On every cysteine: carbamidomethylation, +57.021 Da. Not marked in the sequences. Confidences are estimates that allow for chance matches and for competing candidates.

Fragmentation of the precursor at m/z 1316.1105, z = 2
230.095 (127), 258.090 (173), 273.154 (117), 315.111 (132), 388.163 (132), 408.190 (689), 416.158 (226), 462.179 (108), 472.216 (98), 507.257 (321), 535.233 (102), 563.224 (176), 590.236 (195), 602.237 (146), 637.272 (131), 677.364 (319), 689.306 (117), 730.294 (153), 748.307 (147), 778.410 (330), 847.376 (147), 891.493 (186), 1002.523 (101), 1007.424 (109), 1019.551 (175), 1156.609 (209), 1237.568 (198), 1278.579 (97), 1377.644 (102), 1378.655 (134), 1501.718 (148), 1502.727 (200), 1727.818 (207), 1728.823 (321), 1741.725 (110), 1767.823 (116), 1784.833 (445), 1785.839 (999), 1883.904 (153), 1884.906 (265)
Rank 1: TGPCFGQVGPEGCQHQLTGLVCTK 0.99
Molecular formula: C110H175N33O36S3
Precursor mass error: +0.9 ppm
Bond coverage: 13 of 23
Protein's organism: Homo sapiens
Residues whose order the peaks leave open: T1-C4, G6-Q7, P10-E11, G12-Q14, G19-L20, C22-K24
Labelled peaks:
mz,ion
230.095,int. PC-CO
258.090,int. PC
315.111,int. GPC
388.163,a4
408.190,y3
416.158,b4
462.179,int. GPCF
507.257,y4
535.233,a5
563.224,b5
590.236,int. PCFGQ
602.237,b6-H2O
677.364,y6
689.306,int. PCFGQV
730.294,b7-H2O
748.307,b7
778.410,y7
847.376,b8
891.493,y8
1002.523,y9-NH3
1019.551,y9
1156.609,y10
1501.718,y13
1502.727,y13 isotope
1727.818,y15
1728.823,y15 isotope
1767.823,y16-NH3
1784.833,y16
1883.904,y17
1884.906,y17 isotope

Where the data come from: Sampled organism(s): Homo sapiens. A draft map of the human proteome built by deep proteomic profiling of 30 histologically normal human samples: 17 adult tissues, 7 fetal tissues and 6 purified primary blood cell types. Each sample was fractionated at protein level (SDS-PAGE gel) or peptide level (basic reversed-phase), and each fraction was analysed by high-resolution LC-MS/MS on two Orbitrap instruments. Sample conditions: clinical group: histologically normal; time: fetal; material: testis; extract: basic reversed-phase peptide fractionation; method: basic reversed-phase fractionation, LTQ Orbitrap Elite; fraction: 10. Digestion enzyme: trypsin. Fragmentation was carried out by HCD.